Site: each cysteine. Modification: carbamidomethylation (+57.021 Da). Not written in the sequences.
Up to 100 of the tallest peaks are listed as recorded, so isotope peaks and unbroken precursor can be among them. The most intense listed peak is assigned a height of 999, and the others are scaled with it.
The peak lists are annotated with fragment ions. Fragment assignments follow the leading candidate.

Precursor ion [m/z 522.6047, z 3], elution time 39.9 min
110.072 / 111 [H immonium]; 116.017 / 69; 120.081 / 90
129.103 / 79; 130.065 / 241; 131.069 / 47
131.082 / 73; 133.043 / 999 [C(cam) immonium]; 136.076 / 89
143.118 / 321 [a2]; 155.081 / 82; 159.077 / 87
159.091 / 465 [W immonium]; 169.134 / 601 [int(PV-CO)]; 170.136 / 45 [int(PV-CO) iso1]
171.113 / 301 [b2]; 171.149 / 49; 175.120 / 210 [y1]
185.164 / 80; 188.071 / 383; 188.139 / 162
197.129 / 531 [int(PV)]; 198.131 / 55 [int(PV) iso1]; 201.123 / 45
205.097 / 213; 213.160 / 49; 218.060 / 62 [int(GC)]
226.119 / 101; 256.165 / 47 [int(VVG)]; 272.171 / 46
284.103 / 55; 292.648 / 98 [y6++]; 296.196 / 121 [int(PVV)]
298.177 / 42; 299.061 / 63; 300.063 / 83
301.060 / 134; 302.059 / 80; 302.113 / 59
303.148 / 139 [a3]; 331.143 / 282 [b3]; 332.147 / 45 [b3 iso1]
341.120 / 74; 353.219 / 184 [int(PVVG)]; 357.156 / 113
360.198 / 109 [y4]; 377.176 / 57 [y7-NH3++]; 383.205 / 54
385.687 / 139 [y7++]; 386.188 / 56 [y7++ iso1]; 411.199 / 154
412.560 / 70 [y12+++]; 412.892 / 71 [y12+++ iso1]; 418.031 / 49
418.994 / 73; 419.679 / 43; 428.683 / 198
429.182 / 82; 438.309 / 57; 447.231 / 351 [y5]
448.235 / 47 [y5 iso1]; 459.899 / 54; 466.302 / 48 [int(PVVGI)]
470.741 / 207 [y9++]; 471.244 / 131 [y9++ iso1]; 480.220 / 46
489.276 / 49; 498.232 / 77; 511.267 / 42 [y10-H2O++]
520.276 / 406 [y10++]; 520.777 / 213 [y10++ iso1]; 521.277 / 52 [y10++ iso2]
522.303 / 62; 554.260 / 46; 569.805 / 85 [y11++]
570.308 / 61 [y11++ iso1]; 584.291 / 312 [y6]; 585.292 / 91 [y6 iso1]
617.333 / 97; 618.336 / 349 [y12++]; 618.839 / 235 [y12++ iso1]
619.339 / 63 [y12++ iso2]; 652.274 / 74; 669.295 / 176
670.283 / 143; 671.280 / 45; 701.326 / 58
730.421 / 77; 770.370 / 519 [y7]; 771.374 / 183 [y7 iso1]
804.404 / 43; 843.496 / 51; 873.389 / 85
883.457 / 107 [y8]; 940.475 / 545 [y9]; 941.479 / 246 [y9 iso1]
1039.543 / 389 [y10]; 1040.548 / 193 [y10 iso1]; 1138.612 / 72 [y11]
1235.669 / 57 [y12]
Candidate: LGCPVVGIWHSGGAR
Match confidence: near certain
Other contenders: -
Calculated monoisotopic mass: 1564.7933 Da
Explained intensity: 69%
Bond coverage: 11 of 14
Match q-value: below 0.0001
Protein: Propionyl-CoA carboxylase beta chain 6 (PCCase) (Propanoyl-CoA:carbon dioxide ligase) (pccB, Q0RE10)
Observed mass: 1564.792 Da
Residues the ladder does not order: L1-G2, G12-A14

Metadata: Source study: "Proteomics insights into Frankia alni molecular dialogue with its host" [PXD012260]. The sample material stems from Frankia alni ACN14a. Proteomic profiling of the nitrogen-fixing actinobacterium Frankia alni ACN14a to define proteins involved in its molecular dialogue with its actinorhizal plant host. Sample details: strain: ACN14a. Proteins were digested with trypsin. Recorded on Q Exactive.